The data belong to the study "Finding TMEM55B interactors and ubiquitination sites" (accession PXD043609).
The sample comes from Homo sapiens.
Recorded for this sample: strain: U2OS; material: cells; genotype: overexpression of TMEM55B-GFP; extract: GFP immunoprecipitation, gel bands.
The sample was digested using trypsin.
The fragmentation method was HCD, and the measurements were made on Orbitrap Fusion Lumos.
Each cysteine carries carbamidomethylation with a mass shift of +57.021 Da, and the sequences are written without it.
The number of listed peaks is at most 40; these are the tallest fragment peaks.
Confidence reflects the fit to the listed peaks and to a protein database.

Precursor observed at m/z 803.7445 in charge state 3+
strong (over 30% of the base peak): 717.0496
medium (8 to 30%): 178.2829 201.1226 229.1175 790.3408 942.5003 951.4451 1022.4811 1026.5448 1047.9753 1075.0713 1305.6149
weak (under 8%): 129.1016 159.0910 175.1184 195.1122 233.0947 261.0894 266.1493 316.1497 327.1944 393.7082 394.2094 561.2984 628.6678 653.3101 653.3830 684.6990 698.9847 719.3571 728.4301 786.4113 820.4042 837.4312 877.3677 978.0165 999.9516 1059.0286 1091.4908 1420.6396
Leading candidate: MEPPAPLSTSSTSQASALPPAGRR
Probability: 90%
Mods: none
Chemical formula: C101H169N31O35S
Theoretical neutral mass: 2408.2118 Da
Mass error: -0.1 ppm
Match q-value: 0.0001
Order not fixed by the main ion series: M1-E2, P6-L7, S8-L18, P19-R23
Ion assignments: y1 175.1184, y6 653.3830, y6^2 327.1944, y17^2 837.4312, y19^2 942.5003, y20^2 978.0165, y21^2 1026.5448, y21^3 684.6990, y22^2 1075.0713, y22^3 717.0496, b2 261.0894, a2 233.0947, internal PPA 266.1493